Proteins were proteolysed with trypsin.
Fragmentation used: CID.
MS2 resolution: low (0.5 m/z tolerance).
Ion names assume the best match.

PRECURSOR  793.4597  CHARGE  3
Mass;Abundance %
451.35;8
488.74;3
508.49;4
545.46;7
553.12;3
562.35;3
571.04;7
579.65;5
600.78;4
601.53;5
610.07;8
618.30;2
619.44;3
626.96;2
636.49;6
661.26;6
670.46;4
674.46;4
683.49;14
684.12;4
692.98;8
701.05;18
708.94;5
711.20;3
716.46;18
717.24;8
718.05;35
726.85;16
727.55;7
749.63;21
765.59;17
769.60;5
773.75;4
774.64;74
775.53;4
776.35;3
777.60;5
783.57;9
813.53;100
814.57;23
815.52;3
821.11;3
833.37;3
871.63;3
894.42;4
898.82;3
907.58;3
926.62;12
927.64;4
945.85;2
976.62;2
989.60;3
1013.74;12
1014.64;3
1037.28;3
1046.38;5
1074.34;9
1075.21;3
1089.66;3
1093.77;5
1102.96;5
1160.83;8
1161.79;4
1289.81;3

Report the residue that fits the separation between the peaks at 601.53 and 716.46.
Observed 114.93, residue mass 115.03, matched to aspartate (D).

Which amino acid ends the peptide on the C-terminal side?
Residue: arginine (R).

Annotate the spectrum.
601.53 -> y5 | 716.46 -> y6 | 813.53 -> y7 | 926.62 -> y8 | 1013.74 -> y9 | 1160.83 -> y10 | 1289.81 -> y11 | 562.35 -> b2 | 976.62 -> b6 | 1089.66 -> b7 | 683.49 -> b9^2 | 726.85 -> b10^2 | 783.57 -> b11^2 | 989.60 -> b15^2 | 692.98 -> y12-H2O^2 | 718.05 -> b10-H2O^2 | 774.64 -> b11-H2O^2 | 814.57 -> y7 isotope | 927.64 -> y8 isotope | 1014.64 -> y9 isotope | 1161.79 -> y10 isotope

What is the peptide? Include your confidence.
EK(tmtpro)LDSVIEFSIPDSLLIR
Est. probability: 99%
Close rivals: none found

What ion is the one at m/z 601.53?
The peak at m/z 601.53 belongs to y5, i.e. the last 5 residues (SLLIR), charge 1+.

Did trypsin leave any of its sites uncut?
1, namely after K2.

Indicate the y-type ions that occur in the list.
y5, y6, y7, y8, y9, y10 and y11.